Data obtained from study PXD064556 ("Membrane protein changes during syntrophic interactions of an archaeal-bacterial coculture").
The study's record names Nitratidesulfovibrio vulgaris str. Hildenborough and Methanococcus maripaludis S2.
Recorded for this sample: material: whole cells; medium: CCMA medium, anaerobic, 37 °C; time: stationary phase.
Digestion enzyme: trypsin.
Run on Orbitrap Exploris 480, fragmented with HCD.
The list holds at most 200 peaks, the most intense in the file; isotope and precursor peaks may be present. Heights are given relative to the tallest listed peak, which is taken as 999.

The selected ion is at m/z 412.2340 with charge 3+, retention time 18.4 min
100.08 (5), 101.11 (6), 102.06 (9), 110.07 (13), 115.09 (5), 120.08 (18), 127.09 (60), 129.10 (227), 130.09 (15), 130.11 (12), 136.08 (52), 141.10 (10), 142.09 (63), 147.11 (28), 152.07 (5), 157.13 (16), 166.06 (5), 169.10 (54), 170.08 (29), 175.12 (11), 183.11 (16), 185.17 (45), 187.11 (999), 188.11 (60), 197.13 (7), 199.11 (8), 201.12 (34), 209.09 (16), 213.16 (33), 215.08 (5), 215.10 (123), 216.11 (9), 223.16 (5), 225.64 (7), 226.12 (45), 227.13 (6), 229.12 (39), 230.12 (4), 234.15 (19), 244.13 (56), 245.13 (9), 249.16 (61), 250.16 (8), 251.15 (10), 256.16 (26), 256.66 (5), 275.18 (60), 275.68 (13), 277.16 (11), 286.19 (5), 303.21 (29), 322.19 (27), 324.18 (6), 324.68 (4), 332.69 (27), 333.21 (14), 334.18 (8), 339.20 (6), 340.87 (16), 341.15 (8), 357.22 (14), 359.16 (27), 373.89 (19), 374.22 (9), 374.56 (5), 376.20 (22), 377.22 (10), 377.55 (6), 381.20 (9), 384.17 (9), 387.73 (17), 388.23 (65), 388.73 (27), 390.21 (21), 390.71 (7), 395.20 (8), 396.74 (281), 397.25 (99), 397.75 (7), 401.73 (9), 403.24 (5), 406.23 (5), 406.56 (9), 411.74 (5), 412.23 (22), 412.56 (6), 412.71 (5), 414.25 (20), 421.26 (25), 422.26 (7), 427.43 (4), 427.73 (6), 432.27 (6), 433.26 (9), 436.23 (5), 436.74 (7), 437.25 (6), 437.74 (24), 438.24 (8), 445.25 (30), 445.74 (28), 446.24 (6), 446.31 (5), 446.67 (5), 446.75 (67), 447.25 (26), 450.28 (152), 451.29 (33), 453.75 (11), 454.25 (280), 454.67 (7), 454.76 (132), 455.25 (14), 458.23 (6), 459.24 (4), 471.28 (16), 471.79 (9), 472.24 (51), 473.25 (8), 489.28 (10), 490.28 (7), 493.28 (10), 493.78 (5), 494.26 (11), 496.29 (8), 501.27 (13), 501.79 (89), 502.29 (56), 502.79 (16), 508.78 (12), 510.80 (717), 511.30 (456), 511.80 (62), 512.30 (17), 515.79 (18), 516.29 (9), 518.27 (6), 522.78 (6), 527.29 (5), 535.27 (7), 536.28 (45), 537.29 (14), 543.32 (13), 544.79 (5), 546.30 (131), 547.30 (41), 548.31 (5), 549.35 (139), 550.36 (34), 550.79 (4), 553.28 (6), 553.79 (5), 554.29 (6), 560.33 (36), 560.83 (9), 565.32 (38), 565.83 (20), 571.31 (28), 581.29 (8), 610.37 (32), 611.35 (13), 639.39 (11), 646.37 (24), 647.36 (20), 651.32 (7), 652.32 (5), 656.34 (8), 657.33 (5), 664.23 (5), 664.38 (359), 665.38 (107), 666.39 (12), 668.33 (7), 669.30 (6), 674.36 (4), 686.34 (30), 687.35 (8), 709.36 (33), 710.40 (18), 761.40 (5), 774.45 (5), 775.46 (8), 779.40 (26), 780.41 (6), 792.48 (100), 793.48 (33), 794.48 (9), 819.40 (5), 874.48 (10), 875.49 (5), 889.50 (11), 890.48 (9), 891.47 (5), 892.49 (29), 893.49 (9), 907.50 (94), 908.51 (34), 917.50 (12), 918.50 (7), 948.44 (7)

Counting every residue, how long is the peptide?
The peptide is 10 residues long.

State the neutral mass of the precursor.
Neutral mass: 1233.680 Da; formula: (m/z − 1.00728) × 3.

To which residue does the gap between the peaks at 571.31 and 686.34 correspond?
For a gap of 115.03, the match is aspartate (D), with residue mass 115.03.

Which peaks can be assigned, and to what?
immonium K 101.11, immonium F 120.08, y1-H2O 129.10, y1-NH3 130.09, y1-H2O M+1 130.11, y1 147.11, int(VL-CO) 185.17, a2 187.11, a2 M+1 188.11, int(LD-CO) 201.12, int(VL) 213.16, b2 215.10, b2 M+1 216.11, y3++ 225.64, int(LD) 229.12, int(LD) M+1 230.12, int(DK) 244.13, int(DK) M+1 245.13, y4++ 275.18, y4++ M+1 275.68, b5-H2O++ 277.16, y2-NH3 286.19, y2 303.21, y5-NH3++ 324.18, y5++ 332.69, y8+++ 340.87, int(LDK) 357.22, int(DKD) 359.16, y9+++ 373.89, y9+++ M+1 374.22, y9+++ M+2 374.56, y6-H2O++ 387.73, y6-NH3++ 388.23, y6-NH3++ M+1 388.73, y6++ 396.74, y6++ M+1 397.25, y6++ M+2 397.75, int(VFR) 403.24, p-H2O+++ 406.23, p-NH3+++ 406.56, p+++ 412.23, y3-H2O 432.27, y3-NH3 433.26, y7-H2O++ 445.25, y7-NH3++ 445.74, y7-NH3++ M+1 446.24, y3 450.28, y3 M+1 451.29, y7++ 454.25, y7++ M+1 454.76, b8-NH3++ 458.23, int(LDKD) 472.24, int(LDKD) M+1 473.25, y8-H2O++ 501.79, y8-H2O++ M+1 502.29, y8++ 510.80, y8++ M+1 511.30, y8++ M+2 511.80, y8++ M+3 512.30, b9-NH3++ 536.28, a5 543.32, b9++ 544.79, y4 549.35, y4 M+1 550.36, y9++ 560.33, y9++ M+1 560.83, b5 571.31, y5-H2O 646.37, y5-NH3 647.36, y5 664.38, y5 M+1 665.38, y5 M+2 666.39, b6-H2O 668.33, b6 686.34, b6 M+1 687.35, y6 792.48, y6 M+1 793.48, y7-NH3 890.48, y7 907.50, y7 M+1 908.51

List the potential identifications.
DVLDKDVFRK, probability 0.99